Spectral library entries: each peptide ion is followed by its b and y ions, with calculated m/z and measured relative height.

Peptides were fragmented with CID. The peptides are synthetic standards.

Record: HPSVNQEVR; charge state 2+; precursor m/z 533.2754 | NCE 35
175.119	13	y1
211.113	1	b4²⁺
235.119	377	b2
266.148	5	y4²⁺
268.135	1	b5²⁺
274.187	58	y2
322.151	4	b3
323.169	1	y5²⁺
332.164	1	b6²⁺
403.230	8	y3
416.220	1	y7²⁺
421.219	8	b4
446.220	2	b8²⁺
464.746	999	y8²⁺
645.331	37	y5
663.321	2	b6
744.400	51	y6
792.363	29	b7
831.432	480	y7
891.432	16	b8
928.485	146	y8

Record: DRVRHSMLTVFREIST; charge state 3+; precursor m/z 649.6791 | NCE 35
186.106	6	b3²⁺
207.098	63	y2
264.156	64	b4²⁺
272.135	83	b2
303.166	17	y5²⁺
320.182	50	y3
371.204	69	b3
376.202	114	b6²⁺
376.701	114	y6²⁺
441.722	83	b7²⁺
449.224	83	y4
498.264	142	b8²⁺
527.305	333	b4
533.301	546	y9²⁺
548.788	226	b9²⁺
598.322	539	b10²⁺
598.821	539	y10²⁺
605.325	548	y5
642.337	99	y11²⁺
664.364	24	b5
671.856	197	b11²⁺
749.907	131	b12²⁺
751.396	999	b6
752.394	640	y6
788.917	284	y13²⁺
814.428	107	b13²⁺
838.451	787	y14²⁺
851.462	454	y7
870.970	149	b14²⁺
882.436	55	b7
914.486	252	b15²⁺
916.502	58	y15²⁺
952.510	522	y8
995.520	32	b8
1065.594	248	y9
1096.568	16	b9
1195.636	3	b10
1196.634	85	y10
1283.666	90	y11
1342.705	2	b11
1420.725	45	y12

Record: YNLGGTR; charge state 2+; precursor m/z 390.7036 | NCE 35
175.119	78	y1
252.150	17	y5²⁺
276.167	32	y2
278.114	999	b2
309.172	12	y6²⁺
333.188	176	y3
448.219	29	b4
503.294	893	y5
505.241	9	b5
606.288	3	b6
617.337	86	y6

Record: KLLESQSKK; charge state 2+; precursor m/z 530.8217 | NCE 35
242.186	91	b2
275.208	42	y2
286.176	7	b5²⁺
289.169	4	y5²⁺
350.205	8	b6²⁺
355.270	95	b3
362.240	58	y3
393.721	6	b7²⁺
410.232	55	y7²⁺
457.769	93	b8²⁺
466.774	625	y8²⁺
484.313	119	b4
490.298	57	y4
571.345	37	b5
577.330	325	y5
699.404	96	b6
706.373	323	y6
786.436	206	b7
819.457	999	y7
914.531	796	b8
932.541	787	y8

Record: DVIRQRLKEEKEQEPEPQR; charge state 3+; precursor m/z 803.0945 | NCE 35
303.178	5	y2
328.187	4	b3
378.188	1	y6²⁺
384.727	19	b6²⁺
400.230	389	y3
441.269	18	b7²⁺
442.217	2	y7²⁺
484.288	26	b4
505.317	105	b8²⁺
506.738	8	y8²⁺
529.273	8	y4
569.838	101	b9²⁺
570.786	22	y9²⁺
612.346	22	b5
626.326	671	y5
634.359	177	b10²⁺
635.307	28	y10²⁺
698.407	158	b11²⁺
699.828	26	y11²⁺
755.368	134	y6
762.928	235	b12²⁺
763.876	52	y12²⁺
768.448	62	b6
820.418	16	y13²⁺
826.958	85	b13²⁺
881.532	10	b7
883.427	362	y7
891.479	841	b14²⁺
940.005	38	b15²⁺
962.498	55	y15²⁺
1004.527	999	b16²⁺
1009.627	14	b8
1012.469	139	y8
1040.548	4	y16²⁺
1053.053	17	b17²⁺
1097.090	14	y17²⁺
1117.082	212	b18²⁺
1138.669	14	b9
1140.564	117	y9
1146.625	4	y18²⁺
1267.712	7	b10
1269.607	75	y10
1395.807	5	b11
1398.650	25	y11
1524.849	3	b12
1526.745	5	y12
1639.829	10	y13
1781.950	2	b14

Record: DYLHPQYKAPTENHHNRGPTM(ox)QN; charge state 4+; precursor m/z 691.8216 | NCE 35
265.124	3	b4²⁺
313.650	85	b5²⁺
349.175	16	b8³⁺
357.498	22	y9³⁺
372.854	31	b9³⁺
377.680	16	b6²⁺
481.902	28	b12³⁺
509.202	47	y4
517.895	124	y13³⁺
529.241	740	b4
535.743	289	y9²⁺
550.246	406	y14³⁺
565.602	45	b14³⁺
573.925	79	y15³⁺
606.255	123	y5
607.304	64	b10²⁺
626.293	174	b5
649.303	80	b16³⁺
657.828	156	b11²⁺
663.277	312	y6
670.978	38	y17³⁺
701.337	182	b17³⁺
713.664	157	y18³⁺
722.349	63	b12²⁺
725.816	419	y12²⁺
752.695	108	b19³⁺
754.352	153	b6
776.339	259	y13²⁺
786.377	999	b20³⁺
819.378	146	y7
824.866	956	y14²⁺
835.389	376	b21³⁺
847.900	223	b14²⁺
860.384	883	y15²⁺
883.751	34	y22³⁺
916.429	216	b15²⁺
917.415	417	b7
924.432	91	y16²⁺
933.421	245	y8
973.451	94	b16²⁺
1005.964	267	y17²⁺
1045.510	235	b8
1051.501	23	b17²⁺
1069.993	154	y18²⁺
1070.480	154	y9
1116.547	77	b9
1118.519	498	y19²⁺
1128.538	4	b19²⁺
1207.539	10	y10
1213.600	7	b10
1243.591	2	y21²⁺
1252.580	10	b21²⁺
1314.648	2	b11
1321.581	5	y11
1443.690	3	b12
1557.733	2	b13
1648.724	2	y14
1694.792	1	b14
1719.762	1	y15
1831.851	1	b15

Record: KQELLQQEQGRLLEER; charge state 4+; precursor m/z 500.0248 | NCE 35
175.119	35	y1
217.106	4	y3²⁺
250.147	8	b4²⁺
257.161	24	b2
272.496	6	y6³⁺
273.648	7	y4²⁺
291.503	2	y7³⁺
304.162	48	y2
306.689	69	b5²⁺
330.190	6	y5²⁺
334.189	21	y8³⁺
370.719	184	b6²⁺
377.204	24	y9³⁺
386.203	46	b3
408.240	22	y6²⁺
419.890	124	y10³⁺
433.204	71	y3
434.748	96	b7²⁺
436.751	106	y7²⁺
446.909	45	b11³⁺
462.576	320	y11³⁺
484.604	91	b12³⁺
499.269	1	b8²⁺
499.287	1	b4
500.271	1	y12³⁺
522.298	40	b13³⁺
537.965	43	y13³⁺
546.288	28	y4
563.299	68	b9²⁺
565.302	284	y9²⁺
565.313	284	b14³⁺
591.809	37	b10²⁺
608.327	16	b15³⁺
612.372	327	b5
623.666	41	y15³⁺
629.331	999	y10²⁺
659.372	19	y5
669.860	22	b11²⁺
693.360	261	y11²⁺
726.402	48	b12²⁺
740.430	57	b6
749.902	6	y12²⁺
782.944	5	b13²⁺
806.444	3	y13²⁺
815.473	4	y6
847.465	2	b14²⁺
868.489	10	b7
872.495	4	y7
997.531	3	b8
1000.553	1	y8
1125.590	1	b9
1129.596	1	y9

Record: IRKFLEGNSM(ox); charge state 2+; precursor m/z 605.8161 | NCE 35
253.085	425	y2
270.192	129	b2
367.128	46	y3
394.245	27	b6²⁺
398.287	175	b3
422.756	59	b7²⁺
424.150	180	y4
471.223	122	y8²⁺
479.777	137	b8²⁺
523.293	409	b9²⁺
545.356	260	b4
549.274	94	y9²⁺
553.192	184	y5
658.440	581	b5
666.276	145	y6
787.482	999	b6
813.345	83	y7
844.504	157	b7
941.440	285	y8
958.547	411	b8
1045.579	246	b9
1097.541	3	y9

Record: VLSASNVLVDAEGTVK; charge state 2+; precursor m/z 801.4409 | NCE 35
246.181	11	y2
300.192	17	b3
347.229	103	y3
371.229	15	b4
404.250	87	y4
458.261	15	b5
466.258	7	y9²⁺
533.293	76	y5
572.304	66	b6
604.330	121	y6
616.330	11	y12²⁺
651.849	11	y13²⁺
671.372	269	b7
695.365	140	y14²⁺
719.357	526	y7
751.907	27	y15²⁺
784.456	178	b8
818.425	472	y8
883.525	121	b9
931.509	999	y9
998.552	51	b10
1030.578	235	y10
1069.589	31	b11
1144.621	148	y11
1198.631	48	b12
1231.653	163	y12
1255.653	123	b13
1302.690	56	y13
1356.701	19	b14
1389.722	157	y14
1455.769	42	b15
1502.806	1	y15

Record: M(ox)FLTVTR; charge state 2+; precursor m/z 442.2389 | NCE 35
175.119	118	y1
238.645	9	y4²⁺
276.167	161	y2
295.111	484	b2
295.187	484	y5²⁺
368.721	26	y6²⁺
375.235	257	y3
408.195	547	b3
476.283	999	y4
509.243	102	b4
589.367	901	y5
608.311	37	b5
709.359	51	b6
736.435	98	y6

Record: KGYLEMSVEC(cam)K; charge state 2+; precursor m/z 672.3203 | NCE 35
296.160	3	b5²⁺
307.143	505	y2
349.187	60	b3
361.681	5	b6²⁺
377.167	5	y6²⁺
405.197	6	b7²⁺
436.186	131	y3
441.688	15	y7²⁺
462.271	178	b4
498.230	19	y8²⁺
519.252	20	b9²⁺
535.254	115	y4
579.762	10	y9²⁺
591.314	212	b5
599.268	58	b10²⁺
608.273	93	y10²⁺
622.286	375	y5
722.354	199	b6
753.327	470	y6
809.386	130	b7
882.370	507	y7
908.455	334	b8
995.454	281	y8
1037.497	999	b9
1158.517	186	y9
1197.528	300	b10
1215.538	986	y10